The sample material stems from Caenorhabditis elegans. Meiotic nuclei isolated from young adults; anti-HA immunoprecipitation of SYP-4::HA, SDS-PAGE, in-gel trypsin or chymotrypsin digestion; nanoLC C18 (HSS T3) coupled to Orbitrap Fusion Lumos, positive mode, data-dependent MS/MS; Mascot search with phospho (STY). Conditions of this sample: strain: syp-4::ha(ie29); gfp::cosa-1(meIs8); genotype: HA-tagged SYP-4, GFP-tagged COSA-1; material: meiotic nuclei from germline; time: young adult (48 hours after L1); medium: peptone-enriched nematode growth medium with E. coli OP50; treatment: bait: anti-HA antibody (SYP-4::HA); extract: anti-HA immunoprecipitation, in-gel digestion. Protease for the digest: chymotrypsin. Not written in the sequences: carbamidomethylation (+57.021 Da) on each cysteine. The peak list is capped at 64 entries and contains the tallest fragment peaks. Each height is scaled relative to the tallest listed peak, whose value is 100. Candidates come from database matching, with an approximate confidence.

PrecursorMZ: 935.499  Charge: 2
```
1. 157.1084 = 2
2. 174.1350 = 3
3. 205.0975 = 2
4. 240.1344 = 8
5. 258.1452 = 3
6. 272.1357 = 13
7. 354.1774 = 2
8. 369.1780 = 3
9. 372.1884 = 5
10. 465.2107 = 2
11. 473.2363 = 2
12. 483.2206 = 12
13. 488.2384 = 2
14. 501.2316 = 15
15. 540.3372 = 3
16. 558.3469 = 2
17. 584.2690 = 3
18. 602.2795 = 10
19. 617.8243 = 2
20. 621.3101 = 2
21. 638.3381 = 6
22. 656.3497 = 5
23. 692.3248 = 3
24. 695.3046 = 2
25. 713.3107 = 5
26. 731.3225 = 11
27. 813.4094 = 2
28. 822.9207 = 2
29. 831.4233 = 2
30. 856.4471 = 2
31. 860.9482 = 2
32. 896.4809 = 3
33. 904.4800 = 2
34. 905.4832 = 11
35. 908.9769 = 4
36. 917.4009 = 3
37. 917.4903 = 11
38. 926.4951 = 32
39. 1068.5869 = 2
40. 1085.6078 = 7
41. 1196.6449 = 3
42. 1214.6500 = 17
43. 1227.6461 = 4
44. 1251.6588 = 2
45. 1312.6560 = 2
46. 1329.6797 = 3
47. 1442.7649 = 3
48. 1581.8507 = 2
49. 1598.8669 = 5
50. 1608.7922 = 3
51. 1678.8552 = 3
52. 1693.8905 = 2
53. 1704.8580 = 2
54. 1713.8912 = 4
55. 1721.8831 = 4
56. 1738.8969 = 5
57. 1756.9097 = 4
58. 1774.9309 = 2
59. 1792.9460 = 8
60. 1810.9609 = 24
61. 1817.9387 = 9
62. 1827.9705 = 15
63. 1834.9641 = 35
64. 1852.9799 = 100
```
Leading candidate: RDRIDEARKENNQLL
P(correct): 99%
Chemical formula: C76H132N28O27
Intensity explained: 27%
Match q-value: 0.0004
Taxon: Caenorhabditis elegans
Interpreted peaks: 1085.61 = y(9); 1214.65 = y(10); 1329.68 = y(11); 1442.76 = y(12); 1598.87 = y(13); 1713.89 = y(14); 272.14 = b(2); 656.35 = b(5); 813.41 = b(13)(2+); 1738.90 = b(14); 1068.59 = y(9)-NH3; 1196.64 = y(10)-H2O; 1312.66 = y(11)-NH3; 1581.85 = y(13)-NH3; 638.34 = b(5)-H2O; 1251.66 = b(10)-H2O; 1608.79 = b(13)-NH3; 1721.88 = b(14)-NH3; 860.95 = b(14)-H2O(2+); 926.50 = precursor-H2O(2+); 354.18 = int(KEN-H2O); 372.19 = int(KEN)